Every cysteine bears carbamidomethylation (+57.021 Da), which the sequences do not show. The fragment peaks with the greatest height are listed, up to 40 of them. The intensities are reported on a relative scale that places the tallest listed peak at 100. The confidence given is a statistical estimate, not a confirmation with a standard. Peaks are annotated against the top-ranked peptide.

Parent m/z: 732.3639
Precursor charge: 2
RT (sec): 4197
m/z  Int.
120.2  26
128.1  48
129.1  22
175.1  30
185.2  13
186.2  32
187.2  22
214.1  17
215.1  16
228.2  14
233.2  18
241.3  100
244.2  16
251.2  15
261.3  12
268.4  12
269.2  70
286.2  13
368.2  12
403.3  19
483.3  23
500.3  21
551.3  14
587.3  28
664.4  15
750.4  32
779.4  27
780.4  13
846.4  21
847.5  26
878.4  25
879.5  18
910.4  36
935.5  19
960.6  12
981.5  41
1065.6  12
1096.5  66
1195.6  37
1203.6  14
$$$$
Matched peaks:
m/z 175.1: y1
m/z 403.3: y3
m/z 500.3: y4
m/z 587.3: y5
m/z 750.4: y6
m/z 910.4: y7
m/z 981.5: y8
m/z 1096.5: y9
m/z 1195.6: y10
m/z 269.2: b2
m/z 368.2: b3
m/z 483.3: b4
m/z 286.2: y2-H2O
m/z 251.2: b2-H2O
m/z 128.1: a1
m/z 241.3: a2
Assignment: [Acetyl]-LLVDACYSPVER (80%); alternatively other (20%)
Precursor neutral mass: 1462.713 Da

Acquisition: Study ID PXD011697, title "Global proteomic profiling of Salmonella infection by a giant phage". Sampled organism(s): Salmonella phage SPN3US. Experimental condition: material: cells; medium: M9CA medium with glucose. Enzymatic digestion was performed using trypsin. For these measurements the instrument was Orbitrap Fusion Lumos. Fragments were measured at unit resolution, so match them within 0.5 m/z.